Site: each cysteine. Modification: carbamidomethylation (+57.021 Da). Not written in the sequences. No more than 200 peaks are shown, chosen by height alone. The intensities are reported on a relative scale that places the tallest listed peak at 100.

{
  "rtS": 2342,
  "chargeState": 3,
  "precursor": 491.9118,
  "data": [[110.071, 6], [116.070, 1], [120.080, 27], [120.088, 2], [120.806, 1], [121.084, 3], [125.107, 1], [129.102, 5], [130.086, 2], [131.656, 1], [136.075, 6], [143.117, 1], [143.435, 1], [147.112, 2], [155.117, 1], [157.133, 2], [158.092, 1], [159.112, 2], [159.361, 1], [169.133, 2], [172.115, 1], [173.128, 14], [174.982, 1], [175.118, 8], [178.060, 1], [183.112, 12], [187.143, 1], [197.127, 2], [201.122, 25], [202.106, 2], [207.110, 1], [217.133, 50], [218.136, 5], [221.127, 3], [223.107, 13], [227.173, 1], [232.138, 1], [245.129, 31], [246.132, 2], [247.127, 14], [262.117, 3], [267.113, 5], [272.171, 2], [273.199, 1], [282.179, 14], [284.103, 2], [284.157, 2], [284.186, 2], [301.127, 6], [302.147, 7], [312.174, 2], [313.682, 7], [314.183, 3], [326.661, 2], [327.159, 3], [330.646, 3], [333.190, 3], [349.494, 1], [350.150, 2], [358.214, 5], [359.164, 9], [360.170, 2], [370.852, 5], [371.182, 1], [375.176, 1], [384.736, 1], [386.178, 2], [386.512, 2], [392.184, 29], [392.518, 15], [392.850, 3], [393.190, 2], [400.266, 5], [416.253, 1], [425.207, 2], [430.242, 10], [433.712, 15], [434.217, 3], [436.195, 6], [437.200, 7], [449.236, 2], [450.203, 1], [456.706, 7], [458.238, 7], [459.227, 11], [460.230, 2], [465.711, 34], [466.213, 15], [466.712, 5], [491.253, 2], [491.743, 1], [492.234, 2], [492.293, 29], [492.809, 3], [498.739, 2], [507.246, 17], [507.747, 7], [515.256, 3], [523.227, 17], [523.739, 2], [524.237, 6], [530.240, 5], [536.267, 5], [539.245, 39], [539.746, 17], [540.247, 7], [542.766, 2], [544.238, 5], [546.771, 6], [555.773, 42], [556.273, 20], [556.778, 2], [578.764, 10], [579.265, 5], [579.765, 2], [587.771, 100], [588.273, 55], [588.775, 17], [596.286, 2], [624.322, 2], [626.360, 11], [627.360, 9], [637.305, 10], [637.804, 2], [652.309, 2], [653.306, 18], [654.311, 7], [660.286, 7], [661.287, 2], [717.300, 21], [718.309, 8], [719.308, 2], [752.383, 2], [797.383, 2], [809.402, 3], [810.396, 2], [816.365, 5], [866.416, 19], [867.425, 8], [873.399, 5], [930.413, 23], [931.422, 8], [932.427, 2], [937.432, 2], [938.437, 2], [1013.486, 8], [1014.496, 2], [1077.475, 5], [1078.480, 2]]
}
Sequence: LSVPFGGVGHSGM[Oxidation]GR (confident)
PTMs: oxidation on M13; Calculated monoisotopic mass: 1472.7194 Da; Error: -4.0 ppm; Matched intensity: 78%; Protein match: Aldehyde dehydrogenase family 3 member B2 (ALDH3B2, P48448); Organism: Homo sapiens
Explained peaks: 110.071 (H immonium), 120.080 (F immonium), 121.084 (F immonium 13C), 158.092 (y(1)-NH3), 169.133 (VP-CO internal), 173.128 (a(2)), 175.118 (y(1)), 183.112 (b(2)-H2O), 197.127 (VP internal), 201.122 (b(2)), 217.133 (PF-CO internal), 218.136 (PF-CO internal 13C), 232.138 (y(2)), 245.129 (PF internal), 246.132 (PF internal 13C), 262.117 (y(5)^2+), 282.179 (b(3)-H2O), 284.157 (SVP internal), 302.147 (PFG internal), 330.646 (y(6)^2+), 350.150 (y(7)-H2O^2+), 392.184 (y(12)^3+), 392.518 (y(12)^3+ 13C), 392.850 (y(12)^3+ 13C2), 425.207 (y(13)^3+), 433.712 (y(10)-CH4SO^2+), 434.217 (y(10)-CH4SO^2+ 13C), 436.195 (y(4)), 437.200 (y(9)^2+), 456.706 (y(10)-H2O^2+), 458.238 (PFGGV internal), 459.227 (y(5)-CH4SO), 460.230 (y(5)-CH4SO 13C), 465.711 (y(10)^2+), 466.213 (y(10)^2+ 13C), 466.712 (y(10)^2+ 13C2), 507.246 (y(11)-CH4SO^2+), 507.747 (y(11)-CH4SO^2+ 13C), 515.256 (PFGGVG internal), 523.227 (y(5)), 530.240 (y(11)-H2O^2+), 539.245 (y(11)^2+), 539.746 (y(11)^2+ 13C), 540.247 (y(11)^2+ 13C2), 555.773 (y(12)-CH4SO^2+), 556.273 (y(12)-CH4SO^2+ 13C), 556.778 (y(12)-CH4SO^2+ 13C2), 578.764 (y(12)-H2O^2+), 579.265 (y(12)-H2O^2+ 13C), 579.765 (y(12)-H2O^2+ 13C2), 587.771 (y(12)^2+), 588.273 (y(12)^2+ 13C), 588.775 (y(12)^2+ 13C2), 596.286 (y(6)-CH4SO), 637.305 (y(13)^2+), 637.804 (y(13)^2+ 13C), 653.306 (y(7)-CH4SO), 654.311 (y(7)-CH4SO 13C), 660.286 (y(6)), 661.287 (y(6) 13C), 717.300 (y(7)), 718.309 (y(7) 13C), 719.308 (y(7) 13C2), 816.365 (y(8)), 866.416 (y(10)-CH4SO), 867.425 (y(10)-CH4SO 13C), 873.399 (y(9)), 930.413 (y(10)), 931.422 (y(10) 13C), 932.427 (y(10) 13C2), 1013.486 (y(11)-CH4SO), 1014.496 (y(11)-CH4SO 13C), 1077.475 (y(11)), 1078.480 (y(11) 13C)

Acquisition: The sample derives from Homo sapiens. The data were collected using HCD fragmentation.